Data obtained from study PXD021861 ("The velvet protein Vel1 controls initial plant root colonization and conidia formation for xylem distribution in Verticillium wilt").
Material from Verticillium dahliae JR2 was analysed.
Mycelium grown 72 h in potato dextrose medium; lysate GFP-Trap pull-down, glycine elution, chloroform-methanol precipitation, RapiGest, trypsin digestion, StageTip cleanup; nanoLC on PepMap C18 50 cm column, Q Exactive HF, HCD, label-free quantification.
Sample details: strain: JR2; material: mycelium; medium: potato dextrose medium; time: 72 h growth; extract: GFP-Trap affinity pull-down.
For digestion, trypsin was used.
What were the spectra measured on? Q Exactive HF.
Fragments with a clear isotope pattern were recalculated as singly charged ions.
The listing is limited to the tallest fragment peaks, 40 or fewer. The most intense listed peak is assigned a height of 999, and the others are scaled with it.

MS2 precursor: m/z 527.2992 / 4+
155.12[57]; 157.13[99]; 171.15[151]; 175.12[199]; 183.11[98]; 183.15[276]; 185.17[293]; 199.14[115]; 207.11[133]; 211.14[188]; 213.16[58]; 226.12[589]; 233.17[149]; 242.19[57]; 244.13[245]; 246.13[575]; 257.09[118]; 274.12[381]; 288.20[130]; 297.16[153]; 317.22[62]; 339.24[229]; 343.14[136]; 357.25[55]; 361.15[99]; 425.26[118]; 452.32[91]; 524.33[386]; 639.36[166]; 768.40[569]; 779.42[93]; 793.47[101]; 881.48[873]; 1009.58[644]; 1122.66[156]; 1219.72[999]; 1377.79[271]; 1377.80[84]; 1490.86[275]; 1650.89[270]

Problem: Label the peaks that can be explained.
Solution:
171.15,int VV-CO
175.12,y1
183.15,int PL-CO
185.17,int VL-CO
199.14,int VV
211.14,int PL
213.16,int VL
226.12,b3-H2O
242.19,int LK
244.13,b3
246.13,int LC[+57.0215]-CO
274.12,int LC[+57.0215]
288.20,y2
339.24,int PLK
343.14,int C[+57.0215]LS-H2O
361.15,int C[+57.0215]LS
425.26,y3
524.33,y4
639.36,y5
768.40,y6
881.48,y7
1009.58,y8
1122.66,y9
1219.72,y10
1377.79,y12
1490.86,y13
1650.89,y14

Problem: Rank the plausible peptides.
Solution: GSVVLC[+57.0215]LSAPLKIEDVHLR - 0.99

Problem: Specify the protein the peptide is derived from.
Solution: Arrestin C-terminal-like domain-containing protein (VDGE_05554, A0A444RXM7), residues 45 to 63 (other genes whose proteins hold it: 1).

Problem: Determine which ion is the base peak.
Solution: m/z 1219.72 corresponds to y10, i.e. the last 10 residues (PLKIEDVHLR), charge 1+.

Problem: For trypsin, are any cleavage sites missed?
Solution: 1 in total, after K12.

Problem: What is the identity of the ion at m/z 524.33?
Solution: The annotation at m/z 524.33 is y4, which stands for the last 4 residues (VHLR), charge 1+.